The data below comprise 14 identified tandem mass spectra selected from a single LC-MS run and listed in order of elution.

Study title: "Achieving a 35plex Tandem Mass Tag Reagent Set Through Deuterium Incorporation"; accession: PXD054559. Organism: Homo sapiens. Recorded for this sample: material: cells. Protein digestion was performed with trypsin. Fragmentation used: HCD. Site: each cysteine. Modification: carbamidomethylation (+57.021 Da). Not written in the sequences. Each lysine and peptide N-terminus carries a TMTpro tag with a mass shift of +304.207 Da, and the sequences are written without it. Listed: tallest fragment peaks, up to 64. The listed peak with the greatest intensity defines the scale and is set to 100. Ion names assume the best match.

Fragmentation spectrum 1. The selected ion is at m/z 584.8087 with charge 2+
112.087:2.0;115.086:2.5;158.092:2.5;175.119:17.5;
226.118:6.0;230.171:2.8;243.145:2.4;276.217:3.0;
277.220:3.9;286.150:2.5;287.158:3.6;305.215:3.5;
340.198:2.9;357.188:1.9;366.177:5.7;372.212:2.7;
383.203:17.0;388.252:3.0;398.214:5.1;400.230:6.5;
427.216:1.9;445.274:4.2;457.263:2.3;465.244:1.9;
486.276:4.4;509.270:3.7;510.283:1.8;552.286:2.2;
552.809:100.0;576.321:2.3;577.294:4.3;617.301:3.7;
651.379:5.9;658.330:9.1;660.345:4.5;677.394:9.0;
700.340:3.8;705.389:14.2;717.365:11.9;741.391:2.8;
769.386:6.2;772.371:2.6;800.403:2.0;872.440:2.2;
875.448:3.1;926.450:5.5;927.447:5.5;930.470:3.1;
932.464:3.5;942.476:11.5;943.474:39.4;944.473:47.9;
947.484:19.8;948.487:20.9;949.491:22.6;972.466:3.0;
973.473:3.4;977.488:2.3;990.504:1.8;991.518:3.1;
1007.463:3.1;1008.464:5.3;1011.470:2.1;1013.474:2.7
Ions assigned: 112.087 (imm R-NH3); 158.092 (y1-NH3); 175.119 (y1); 286.150 (y2-NH3); 305.215 (intact tag); 383.203 (y3-NH3); 400.230 (y3); 445.274 (b2-CH4SO); 509.270 (b2); 552.809 (p-CH4SO 2+); 660.345 (y5); 700.340 (y6-NH3); 705.389 (b4-CH4SO); 717.365 (y6); 741.391 (a4); 769.386 (b4)
Peptide call: M(ox)GPYPQR (95%)
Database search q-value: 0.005
Protein's organism: Homo sapiens

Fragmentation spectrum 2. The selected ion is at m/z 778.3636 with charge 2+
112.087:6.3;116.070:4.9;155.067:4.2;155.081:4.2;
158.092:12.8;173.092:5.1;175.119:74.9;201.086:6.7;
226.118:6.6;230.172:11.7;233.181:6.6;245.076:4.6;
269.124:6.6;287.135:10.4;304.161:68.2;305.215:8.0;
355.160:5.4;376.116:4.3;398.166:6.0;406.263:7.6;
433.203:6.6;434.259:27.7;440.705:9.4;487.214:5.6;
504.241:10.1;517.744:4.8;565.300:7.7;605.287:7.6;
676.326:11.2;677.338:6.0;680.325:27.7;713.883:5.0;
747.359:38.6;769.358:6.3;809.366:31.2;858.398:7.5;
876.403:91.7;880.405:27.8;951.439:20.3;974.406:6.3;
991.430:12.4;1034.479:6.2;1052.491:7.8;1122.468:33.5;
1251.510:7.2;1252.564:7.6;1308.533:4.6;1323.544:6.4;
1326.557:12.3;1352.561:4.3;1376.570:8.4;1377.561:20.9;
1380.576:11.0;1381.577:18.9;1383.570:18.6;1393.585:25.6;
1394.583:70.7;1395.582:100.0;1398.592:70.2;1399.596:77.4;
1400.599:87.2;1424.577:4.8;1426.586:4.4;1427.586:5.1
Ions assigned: 112.087 (imm R-NH3); 155.081 (int. AT-H2O); 158.092 (y1-NH3); 173.092 (int. AT); 175.119 (y1); 201.086 (int. EA); 245.076 (int. DE); 287.135 (y2-NH3); 304.161 (y2); 305.215 (intact tag); 376.116 (int. MDE); 406.263 (a1); 433.203 (y3); 434.259 (b1); 487.214 (y4-NH3); 504.241 (y4); 565.300 (b2); 605.287 (y5); 676.326 (y6); 680.325 (b3); 747.359 (y7); 769.358 (p-H2O 2+); 809.366 (b4); 858.398 (y8-H2O); 876.403 (y8); 880.405 (b5); 951.439 (b6); 974.406 (y9-NH3); 991.430 (y9); 1034.479 (b7-H2O); 1052.491 (b7); 1122.468 (y10); 1252.564 (b9)
Peptide call: EMDEAATAEER (99%)
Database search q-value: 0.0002
Protein's organism: Homo sapiens

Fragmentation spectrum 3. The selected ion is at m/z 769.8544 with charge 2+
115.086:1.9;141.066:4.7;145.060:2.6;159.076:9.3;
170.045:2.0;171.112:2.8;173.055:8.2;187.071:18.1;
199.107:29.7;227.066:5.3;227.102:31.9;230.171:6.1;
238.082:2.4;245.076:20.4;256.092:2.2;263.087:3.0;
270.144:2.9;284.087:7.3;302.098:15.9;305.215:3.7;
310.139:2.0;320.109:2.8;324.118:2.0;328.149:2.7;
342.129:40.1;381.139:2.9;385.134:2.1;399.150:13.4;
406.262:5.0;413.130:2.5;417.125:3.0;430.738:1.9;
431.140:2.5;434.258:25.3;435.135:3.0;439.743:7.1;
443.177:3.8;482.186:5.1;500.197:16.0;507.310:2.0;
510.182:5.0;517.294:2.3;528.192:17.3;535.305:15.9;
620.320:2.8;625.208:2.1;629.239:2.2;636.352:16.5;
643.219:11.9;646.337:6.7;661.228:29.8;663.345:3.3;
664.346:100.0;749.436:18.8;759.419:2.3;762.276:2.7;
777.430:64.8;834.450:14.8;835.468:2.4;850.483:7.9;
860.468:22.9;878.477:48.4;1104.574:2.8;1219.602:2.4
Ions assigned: 145.060 (int. DG-CO); 159.076 (int. GE-CO); 171.112 (int. TP-CO); 173.055 (int. DG); 187.071 (int. GE); 199.107 (int. TP); 227.102 (int. PE); 245.076 (y2-H2O); 263.087 (y2); 302.098 (y3-H2O); 305.215 (intact tag); 310.139 (int. TPE-H2O); 320.109 (y3); 324.118 (int. PED-H2O); 328.149 (int. TPE); 342.129 (int. PED); 399.150 (int. PEDG); 406.262 (a1); 417.125 (y4-H2O); 431.140 (int. EDGE); 434.258 (b1); 435.135 (y4); 443.177 (int. TPED); 507.310 (a2); 517.294 (b2-H2O); 528.192 (int. PEDGE); 535.305 (b2); 636.352 (a3); 643.219 (y6-H2O); 646.337 (b3-H2O); 661.228 (y6); 664.346 (b3); 749.436 (a4); 759.419 (b4-H2O); 762.276 (y7); 777.430 (b4); 850.483 (a5); 860.468 (b5-H2O); 878.477 (b5); 1104.574 (b7); 1219.602 (b8)
Peptide call: ETEITPEDGED (99%)
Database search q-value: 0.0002
Protein's organism: Homo sapiens

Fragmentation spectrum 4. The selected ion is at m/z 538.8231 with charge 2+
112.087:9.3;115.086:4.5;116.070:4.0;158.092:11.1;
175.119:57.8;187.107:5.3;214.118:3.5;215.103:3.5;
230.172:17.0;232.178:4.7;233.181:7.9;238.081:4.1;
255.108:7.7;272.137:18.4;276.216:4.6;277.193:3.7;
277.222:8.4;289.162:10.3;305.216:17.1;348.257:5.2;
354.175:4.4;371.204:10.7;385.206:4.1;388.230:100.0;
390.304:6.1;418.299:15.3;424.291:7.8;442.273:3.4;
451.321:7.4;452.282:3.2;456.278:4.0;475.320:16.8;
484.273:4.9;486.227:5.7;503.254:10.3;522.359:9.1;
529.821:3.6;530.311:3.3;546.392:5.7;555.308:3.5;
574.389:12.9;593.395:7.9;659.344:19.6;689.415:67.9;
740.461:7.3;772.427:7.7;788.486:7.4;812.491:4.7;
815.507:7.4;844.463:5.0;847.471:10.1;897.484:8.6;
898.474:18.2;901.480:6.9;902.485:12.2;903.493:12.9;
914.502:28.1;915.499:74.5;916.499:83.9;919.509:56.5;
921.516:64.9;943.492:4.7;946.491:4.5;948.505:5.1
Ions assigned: 112.087 (imm R-NH3); 158.092 (y1-NH3); 175.119 (y1); 272.137 (y2-NH3); 289.162 (y2); 305.216 (intact tag); 371.204 (y3-NH3); 388.230 (y3); 390.304 (a1); 418.299 (b1); 475.320 (b2); 486.227 (y4-NH3); 503.254 (y4); 529.821 (p-H2O 2+); 530.311 (p-NH3 2+); 546.392 (a3); 574.389 (b3); 659.344 (y6); 689.415 (b4); 788.486 (b5)
Peptide call: LGVDVNR (99%)
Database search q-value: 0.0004
Protein's organism: Homo sapiens

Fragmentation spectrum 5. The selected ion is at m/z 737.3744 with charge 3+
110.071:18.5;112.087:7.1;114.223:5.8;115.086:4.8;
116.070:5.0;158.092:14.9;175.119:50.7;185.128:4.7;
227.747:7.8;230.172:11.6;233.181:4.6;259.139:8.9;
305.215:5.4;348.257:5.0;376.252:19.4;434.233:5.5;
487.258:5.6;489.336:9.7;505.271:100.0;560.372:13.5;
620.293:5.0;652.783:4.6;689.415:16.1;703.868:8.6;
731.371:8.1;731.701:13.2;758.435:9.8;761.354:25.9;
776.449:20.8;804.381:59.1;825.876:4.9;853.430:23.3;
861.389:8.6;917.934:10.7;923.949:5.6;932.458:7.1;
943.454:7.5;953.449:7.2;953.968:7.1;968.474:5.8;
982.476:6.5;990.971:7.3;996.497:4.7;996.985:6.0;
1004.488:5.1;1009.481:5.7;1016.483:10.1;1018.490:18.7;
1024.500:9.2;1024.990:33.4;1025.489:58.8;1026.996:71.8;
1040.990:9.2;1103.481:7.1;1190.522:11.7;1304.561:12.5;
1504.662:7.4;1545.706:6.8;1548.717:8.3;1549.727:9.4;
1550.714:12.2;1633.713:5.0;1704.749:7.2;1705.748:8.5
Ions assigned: 112.087 (imm R-NH3); 158.092 (y1-NH3); 175.119 (y1); 185.128 (int. IA); 259.139 (y2-NH3); 305.215 (intact tag); 348.257 (a1); 376.252 (b1); 434.233 (y4); 487.258 (y5-H2O); 489.336 (b2); 505.271 (y5); 560.372 (b3); 620.293 (y6); 652.783 (y12-NH3 2+); 689.415 (b4); 703.868 (b10 2+); 731.371 (p-H2O 3+); 731.701 (p-NH3 3+); 758.435 (b5-H2O); 761.354 (y14 2+); 776.449 (b5); 804.381 (y8); 825.876 (y15 2+); 853.430 (b13 2+); 861.389 (y16 2+); 917.934 (y17 2+); 923.949 (b15-NH3 2+); 932.458 (b15 2+); 943.454 (y9-NH3); 1009.481 (b17-H2O 2+); 1018.490 (b17 2+); 1103.481 (y10-NH3); 1190.522 (y11-NH3); 1304.561 (y12-NH3); 1504.662 (y14-NH3); 1633.713 (y15-NH3); 1704.749 (y16-NH3); 1705.748 (y16-NH3 M+1)
Peptide call: AIAESLNSCRPSDASATR (99%)
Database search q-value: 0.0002
Protein's organism: Homo sapiens

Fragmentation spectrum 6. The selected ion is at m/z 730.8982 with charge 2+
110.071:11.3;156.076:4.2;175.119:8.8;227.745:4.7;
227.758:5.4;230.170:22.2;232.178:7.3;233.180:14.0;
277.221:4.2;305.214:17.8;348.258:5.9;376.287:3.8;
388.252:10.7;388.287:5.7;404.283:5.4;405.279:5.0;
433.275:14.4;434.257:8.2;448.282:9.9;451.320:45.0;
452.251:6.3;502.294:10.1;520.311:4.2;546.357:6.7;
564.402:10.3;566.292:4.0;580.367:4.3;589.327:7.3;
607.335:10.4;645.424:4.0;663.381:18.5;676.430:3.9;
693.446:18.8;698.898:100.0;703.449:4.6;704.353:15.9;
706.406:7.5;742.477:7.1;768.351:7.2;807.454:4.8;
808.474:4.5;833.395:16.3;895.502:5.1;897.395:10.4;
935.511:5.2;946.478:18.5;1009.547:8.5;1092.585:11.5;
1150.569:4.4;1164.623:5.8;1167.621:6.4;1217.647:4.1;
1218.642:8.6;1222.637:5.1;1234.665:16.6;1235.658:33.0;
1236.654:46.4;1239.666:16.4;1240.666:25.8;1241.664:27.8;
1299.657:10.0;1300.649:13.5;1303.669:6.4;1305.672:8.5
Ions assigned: 305.214 (intact tag); 451.320 (y1); 452.251 (b1); 502.294 (b2-CH4SO); 564.402 (y2); 566.292 (b2); 589.327 (b3-CH4SO); 693.446 (y3); 698.898 (p-CH4SO 2+); 704.353 (b4-CH4SO); 768.351 (b4); 808.474 (y4); 833.395 (b5-CH4SO); 895.502 (y5); 897.395 (b5); 946.478 (b6-CH4SO); 1009.547 (y6)
Peptide call: M(ox)NSDEIK (99%)
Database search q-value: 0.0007
Protein's organism: Homo sapiens

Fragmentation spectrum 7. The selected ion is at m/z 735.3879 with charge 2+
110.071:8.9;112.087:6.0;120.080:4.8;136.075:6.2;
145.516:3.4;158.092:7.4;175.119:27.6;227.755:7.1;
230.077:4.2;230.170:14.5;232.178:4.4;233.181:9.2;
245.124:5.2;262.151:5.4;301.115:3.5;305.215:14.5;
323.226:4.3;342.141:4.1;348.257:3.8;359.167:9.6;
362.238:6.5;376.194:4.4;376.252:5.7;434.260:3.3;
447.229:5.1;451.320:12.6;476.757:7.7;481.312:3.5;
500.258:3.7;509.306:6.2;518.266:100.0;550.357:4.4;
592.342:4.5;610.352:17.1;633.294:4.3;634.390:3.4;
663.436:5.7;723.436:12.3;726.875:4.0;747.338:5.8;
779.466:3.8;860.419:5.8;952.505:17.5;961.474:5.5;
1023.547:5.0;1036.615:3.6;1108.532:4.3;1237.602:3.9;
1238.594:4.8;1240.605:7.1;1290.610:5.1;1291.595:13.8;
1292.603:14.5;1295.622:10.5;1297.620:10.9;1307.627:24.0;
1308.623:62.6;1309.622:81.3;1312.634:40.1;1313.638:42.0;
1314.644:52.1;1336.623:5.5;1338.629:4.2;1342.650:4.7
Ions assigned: 112.087 (imm R-NH3); 120.080 (imm F); 158.092 (y1-NH3); 175.119 (y1); 245.124 (y2-NH3); 262.151 (y2); 301.115 (int. NDA); 305.215 (intact tag); 359.167 (y3-NH3); 362.238 (b1); 376.194 (y3); 447.229 (y4); 481.312 (a2); 500.258 (y5-H2O); 509.306 (b2); 518.266 (y5); 592.342 (b3-H2O); 610.352 (b3); 633.294 (y6); 723.436 (b4); 726.875 (p-NH3 2+); 747.338 (y7); 860.419 (y8); 952.505 (b6); 961.474 (y9); 1023.547 (b7); 1108.532 (y10)
Peptide call: GFTLNDAANSR (99%)
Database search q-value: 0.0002
Protein's organism: Homo sapiens

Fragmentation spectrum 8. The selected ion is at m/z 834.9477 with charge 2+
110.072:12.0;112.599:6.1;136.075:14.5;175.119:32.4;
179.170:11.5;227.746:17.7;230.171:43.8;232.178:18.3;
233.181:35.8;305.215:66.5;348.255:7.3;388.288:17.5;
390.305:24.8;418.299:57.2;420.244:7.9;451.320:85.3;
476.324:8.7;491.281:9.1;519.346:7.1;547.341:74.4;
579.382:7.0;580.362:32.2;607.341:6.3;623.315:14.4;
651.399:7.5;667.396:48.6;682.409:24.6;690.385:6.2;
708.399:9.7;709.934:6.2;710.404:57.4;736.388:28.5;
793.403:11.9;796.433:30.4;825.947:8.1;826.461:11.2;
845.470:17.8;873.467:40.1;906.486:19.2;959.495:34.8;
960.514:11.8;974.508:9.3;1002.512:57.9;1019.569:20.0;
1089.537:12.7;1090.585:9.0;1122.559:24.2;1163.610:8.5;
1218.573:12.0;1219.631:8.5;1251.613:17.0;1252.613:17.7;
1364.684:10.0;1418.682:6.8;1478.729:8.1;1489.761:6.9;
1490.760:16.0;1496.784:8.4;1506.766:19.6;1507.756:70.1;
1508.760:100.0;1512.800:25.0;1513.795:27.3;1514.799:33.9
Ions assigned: 136.075 (imm Y); 305.215 (intact tag); 390.305 (a1); 418.299 (b1); 451.320 (y1); 519.346 (a2); 547.341 (b2); 580.362 (y2); 667.396 (y3); 682.409 (a3); 710.404 (b3); 796.433 (y4); 825.947 (p-H2O 2+); 845.470 (a4); 873.467 (b4); 959.495 (y5); 974.508 (a5); 1002.512 (b5); 1089.537 (b6); 1122.559 (y6); 1218.573 (b7); 1251.613 (y7); 1252.613 (y7 M+1)
Peptide call: LEYYESEK (90%)
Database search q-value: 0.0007
Protein's organism: Homo sapiens

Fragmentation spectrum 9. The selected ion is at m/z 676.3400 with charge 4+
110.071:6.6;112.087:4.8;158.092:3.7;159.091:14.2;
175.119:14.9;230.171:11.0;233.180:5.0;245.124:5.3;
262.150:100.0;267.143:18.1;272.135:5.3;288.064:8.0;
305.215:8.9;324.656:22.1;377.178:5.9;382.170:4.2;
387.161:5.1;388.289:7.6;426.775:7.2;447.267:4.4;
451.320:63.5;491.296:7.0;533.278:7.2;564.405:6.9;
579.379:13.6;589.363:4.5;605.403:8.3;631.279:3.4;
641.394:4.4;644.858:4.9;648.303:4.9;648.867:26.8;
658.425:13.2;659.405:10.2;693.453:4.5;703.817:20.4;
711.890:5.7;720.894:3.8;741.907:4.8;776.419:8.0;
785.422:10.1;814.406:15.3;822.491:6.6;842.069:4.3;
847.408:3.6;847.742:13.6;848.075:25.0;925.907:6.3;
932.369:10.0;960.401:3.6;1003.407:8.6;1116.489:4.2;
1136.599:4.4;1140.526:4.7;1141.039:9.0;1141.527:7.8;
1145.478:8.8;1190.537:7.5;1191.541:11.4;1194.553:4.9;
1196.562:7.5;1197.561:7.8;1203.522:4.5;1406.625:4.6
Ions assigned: 112.087 (imm R-NH3); 158.092 (y1-NH3); 159.091 (imm W); 175.119 (y1); 245.124 (y2-NH3); 262.150 (y2); 267.143 (y4 2+); 272.135 (int. DR); 305.215 (intact tag); 324.656 (y5 2+); 377.178 (y3); 382.170 (y6 2+); 387.161 (int. DDR); 426.775 (b2 2+); 491.296 (b3 2+); 533.278 (y4); 631.279 (y5-NH3); 648.303 (y5); 648.867 (b6 2+); 703.817 (y12 2+); 741.907 (b7 2+); 776.419 (b8-H2O 2+); 785.422 (b8 2+); 814.406 (b16 3+); 925.907 (y16 2+); 932.369 (y8-NH3); 1003.407 (y9-NH3); 1116.489 (y10-NH3); 1203.522 (y11-NH3); 1406.625 (y12)
Peptide call: KDELSDWSLAGEDDRDSR (99%)
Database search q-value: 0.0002
Protein's organism: Homo sapiens

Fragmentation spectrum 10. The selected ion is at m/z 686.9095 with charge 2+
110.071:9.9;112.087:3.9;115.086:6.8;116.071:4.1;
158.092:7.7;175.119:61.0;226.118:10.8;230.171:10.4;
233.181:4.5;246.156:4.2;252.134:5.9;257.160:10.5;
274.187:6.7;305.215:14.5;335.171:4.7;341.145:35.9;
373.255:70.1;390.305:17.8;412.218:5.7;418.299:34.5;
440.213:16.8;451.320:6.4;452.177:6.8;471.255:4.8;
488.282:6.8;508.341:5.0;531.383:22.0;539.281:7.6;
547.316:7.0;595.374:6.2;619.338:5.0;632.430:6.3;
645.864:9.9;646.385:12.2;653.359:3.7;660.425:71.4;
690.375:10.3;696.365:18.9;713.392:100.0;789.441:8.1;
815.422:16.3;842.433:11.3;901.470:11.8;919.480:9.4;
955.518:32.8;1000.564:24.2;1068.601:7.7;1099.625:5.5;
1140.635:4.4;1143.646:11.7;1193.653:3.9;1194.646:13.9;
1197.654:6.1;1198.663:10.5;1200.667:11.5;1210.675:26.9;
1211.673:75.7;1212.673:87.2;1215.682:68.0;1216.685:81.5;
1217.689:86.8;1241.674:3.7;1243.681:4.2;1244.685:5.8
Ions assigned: 112.087 (imm R-NH3); 158.092 (y1-NH3); 175.119 (y1); 257.160 (y2-NH3); 274.187 (y2); 305.215 (intact tag); 341.145 (int. PQD); 373.255 (y3); 390.305 (a1); 418.299 (b1); 440.213 (int. PQDV); 471.255 (y4-NH3); 488.282 (y4); 531.383 (b2); 539.281 (int. PQDVV); 632.430 (a3); 660.425 (b3); 696.365 (y6-NH3); 713.392 (y6); 842.433 (y7); 955.518 (y8); 1000.564 (b6); 1099.625 (b7)
Peptide call: ILEPQDVVR (99%)
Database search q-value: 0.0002
Protein's organism: Homo sapiens

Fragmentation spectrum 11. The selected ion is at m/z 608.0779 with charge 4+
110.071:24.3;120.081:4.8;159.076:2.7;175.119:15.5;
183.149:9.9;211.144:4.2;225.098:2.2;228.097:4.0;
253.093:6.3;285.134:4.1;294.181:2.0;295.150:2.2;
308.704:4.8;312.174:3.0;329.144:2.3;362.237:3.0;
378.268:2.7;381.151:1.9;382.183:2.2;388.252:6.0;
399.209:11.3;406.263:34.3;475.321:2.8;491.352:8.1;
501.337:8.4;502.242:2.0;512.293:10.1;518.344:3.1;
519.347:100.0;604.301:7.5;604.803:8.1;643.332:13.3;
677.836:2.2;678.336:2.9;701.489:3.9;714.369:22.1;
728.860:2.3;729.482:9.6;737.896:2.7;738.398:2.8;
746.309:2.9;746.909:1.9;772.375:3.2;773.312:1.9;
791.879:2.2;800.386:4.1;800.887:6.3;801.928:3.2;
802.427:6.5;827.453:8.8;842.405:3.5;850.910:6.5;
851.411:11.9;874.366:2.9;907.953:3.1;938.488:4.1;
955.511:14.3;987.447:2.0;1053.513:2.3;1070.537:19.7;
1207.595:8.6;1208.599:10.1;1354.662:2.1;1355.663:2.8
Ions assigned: 110.071 (imm H); 120.081 (imm F); 159.076 (int. TG); 175.119 (y1); 183.149 (int. LP-CO); 211.144 (int. LP); 225.098 (int. SH); 253.093 (int. HD); 285.134 (int. FH); 295.150 (y2-NH3); 312.174 (y2); 378.268 (a1); 381.151 (int. HDQ); 382.183 (y3-NH3); 399.209 (y3); 406.263 (b1); 491.352 (a2); 501.337 (b2-H2O); 512.293 (y4); 519.347 (b2); 604.301 (y10 2+); 604.803 (y10 2+ M+1); 643.332 (y5); 677.836 (y11 2+); 678.336 (y11 2+ M+1); 701.489 (a4); 714.369 (y6); 729.482 (b4); 737.896 (b11 2+); 738.398 (b11 2+ M+1); 791.879 (y14-NH3 2+); 800.386 (y14 2+); 800.887 (y14 2+ M+1); 801.928 (b12 2+); 827.453 (y7); 842.405 (y15-NH3 2+); 850.910 (y15 2+); 851.411 (y15 2+ M+1); 938.488 (y8-NH3); 955.511 (y8); 1053.513 (y9-NH3); 1070.537 (y9); 1207.595 (y10); 1208.599 (y10 M+1); 1354.662 (y11); 1355.663 (y11 M+1)
Peptide call: TLPLTGSTFHDQIAMLSHR (99%)
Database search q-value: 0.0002
Protein's organism: Homo sapiens

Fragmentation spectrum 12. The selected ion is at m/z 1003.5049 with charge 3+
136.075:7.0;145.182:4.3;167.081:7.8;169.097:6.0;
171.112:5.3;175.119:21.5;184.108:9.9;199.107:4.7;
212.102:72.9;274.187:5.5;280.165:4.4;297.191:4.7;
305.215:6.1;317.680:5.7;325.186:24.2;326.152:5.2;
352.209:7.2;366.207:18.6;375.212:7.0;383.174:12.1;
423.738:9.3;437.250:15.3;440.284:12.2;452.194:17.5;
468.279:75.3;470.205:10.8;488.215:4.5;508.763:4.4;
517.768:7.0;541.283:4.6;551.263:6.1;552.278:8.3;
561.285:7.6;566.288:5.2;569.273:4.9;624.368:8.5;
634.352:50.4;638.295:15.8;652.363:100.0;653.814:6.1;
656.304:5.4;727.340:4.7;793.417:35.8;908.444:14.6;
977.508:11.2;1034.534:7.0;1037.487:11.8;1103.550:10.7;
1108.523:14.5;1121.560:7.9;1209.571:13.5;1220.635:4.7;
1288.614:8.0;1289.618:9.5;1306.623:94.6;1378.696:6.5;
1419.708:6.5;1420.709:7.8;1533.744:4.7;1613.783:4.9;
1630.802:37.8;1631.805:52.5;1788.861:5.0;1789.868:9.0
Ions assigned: 136.075 (imm Y); 169.097 (int. AP); 171.112 (int. PT-CO); 175.119 (y1); 184.108 (int. PN-CO); 199.107 (int. PT); 212.102 (int. PN); 274.187 (y2); 305.215 (intact tag); 325.186 (int. PNL); 326.152 (int. PPM); 383.174 (int. PPMG); 437.250 (y3); 440.284 (a1); 468.279 (b1); 470.205 (int. PPMGS); 566.288 (y4); 569.273 (int. PPMGSV); 624.368 (a3); 634.352 (b3-H2O); 652.363 (b3); 653.814 (y11 2+); 793.417 (y6); 908.444 (y7); 977.508 (b6); 1034.534 (b7); 1037.487 (y8); 1103.550 (b8-H2O); 1108.523 (y9); 1121.560 (b8); 1209.571 (y10); 1220.635 (b9); 1288.614 (y11-H2O); 1289.618 (y11-H2O M+1); 1306.623 (y11); 1378.696 (b11); 1419.708 (y12); 1420.709 (y12 M+1); 1533.744 (y13); 1613.783 (y14-NH3); 1630.802 (y14); 1631.805 (y14 M+1); 1788.861 (y16); 1789.868 (y16 M+1)
Peptide call: YPSPPMGSVSAPNLPTAEDNLEYVR (99%)
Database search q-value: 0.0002
Protein's organism: Homo sapiens

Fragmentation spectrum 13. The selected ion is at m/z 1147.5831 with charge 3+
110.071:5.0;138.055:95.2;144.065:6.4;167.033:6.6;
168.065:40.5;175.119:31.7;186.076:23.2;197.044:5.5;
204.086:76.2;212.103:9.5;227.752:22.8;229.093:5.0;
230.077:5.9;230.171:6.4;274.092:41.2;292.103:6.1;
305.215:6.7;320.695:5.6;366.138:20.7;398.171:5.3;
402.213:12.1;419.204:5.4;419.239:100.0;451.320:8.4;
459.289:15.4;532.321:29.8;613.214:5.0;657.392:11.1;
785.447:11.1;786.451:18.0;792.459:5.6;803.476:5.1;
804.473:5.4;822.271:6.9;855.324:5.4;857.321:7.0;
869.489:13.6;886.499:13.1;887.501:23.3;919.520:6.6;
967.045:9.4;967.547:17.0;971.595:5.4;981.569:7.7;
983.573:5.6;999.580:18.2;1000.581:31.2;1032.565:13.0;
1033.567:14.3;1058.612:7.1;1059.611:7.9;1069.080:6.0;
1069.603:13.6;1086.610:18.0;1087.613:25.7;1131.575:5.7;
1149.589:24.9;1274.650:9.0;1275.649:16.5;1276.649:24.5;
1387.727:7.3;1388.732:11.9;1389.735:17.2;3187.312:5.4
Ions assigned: 175.119 (y1); 305.215 (intact tag); 402.213 (y3-NH3); 419.239 (y3); 459.289 (b2); 532.321 (y4); 657.392 (b4); 785.447 (b5); 786.451 (y7-NH3); 803.476 (y7); 886.499 (b6); 981.569 (b7-H2O); 999.580 (b7); 1058.612 (a8); 1059.611 (a8 M+1); 1086.610 (b8); 1274.650 (y11); 1387.727 (y12); 1388.732 (y12 M+1); 1389.735 (y12 M+2)
Peptide call: PGPTQTLSPNGENNNDIIQDNNGTIIPFR (90%)
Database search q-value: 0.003
Protein's organism: Homo sapiens

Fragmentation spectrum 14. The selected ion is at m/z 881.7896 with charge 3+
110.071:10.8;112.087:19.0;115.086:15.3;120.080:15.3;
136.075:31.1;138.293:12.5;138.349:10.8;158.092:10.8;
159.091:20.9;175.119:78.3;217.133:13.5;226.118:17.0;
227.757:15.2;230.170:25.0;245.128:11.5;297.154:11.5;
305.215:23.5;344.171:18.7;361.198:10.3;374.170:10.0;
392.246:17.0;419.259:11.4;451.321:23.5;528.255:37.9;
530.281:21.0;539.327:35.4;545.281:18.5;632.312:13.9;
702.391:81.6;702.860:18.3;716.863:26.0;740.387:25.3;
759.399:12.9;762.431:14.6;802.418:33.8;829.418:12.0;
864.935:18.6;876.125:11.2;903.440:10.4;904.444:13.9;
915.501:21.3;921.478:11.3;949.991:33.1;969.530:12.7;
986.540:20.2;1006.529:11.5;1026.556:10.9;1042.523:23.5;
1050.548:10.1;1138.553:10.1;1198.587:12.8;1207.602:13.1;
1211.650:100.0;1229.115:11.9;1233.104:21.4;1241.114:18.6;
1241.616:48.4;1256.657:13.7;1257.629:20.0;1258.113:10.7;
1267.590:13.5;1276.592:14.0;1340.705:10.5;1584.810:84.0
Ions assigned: 112.087 (imm R-NH3); 120.080 (imm F); 136.075 (imm Y); 158.092 (y1-NH3); 159.091 (imm W); 175.119 (y1); 217.133 (int. PF-CO); 226.118 (int. PQ); 245.128 (int. PF); 297.154 (int. PQA); 305.215 (intact tag); 344.171 (y2-NH3); 361.198 (y2); 374.170 (int. PFE); 392.246 (b1); 528.255 (y4-NH3); 530.281 (b6 2+); 545.281 (y4); 632.312 (y5); 716.863 (b9 2+); 740.387 (b4); 802.418 (y7); 829.418 (b11 2+); 864.935 (b12 2+); 876.125 (p-NH3 3+); 903.440 (b5); 915.501 (y8); 921.478 (b13 2+); 949.991 (b14 2+); 986.540 (y9); 1006.529 (b15 2+); 1042.523 (b6-NH3); 1211.650 (y11); 1340.705 (y12); 1584.810 (y14)
Peptide call: SFSNYRPFEPQALGLSPSWR (99%)
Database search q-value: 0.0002
Protein's organism: Homo sapiens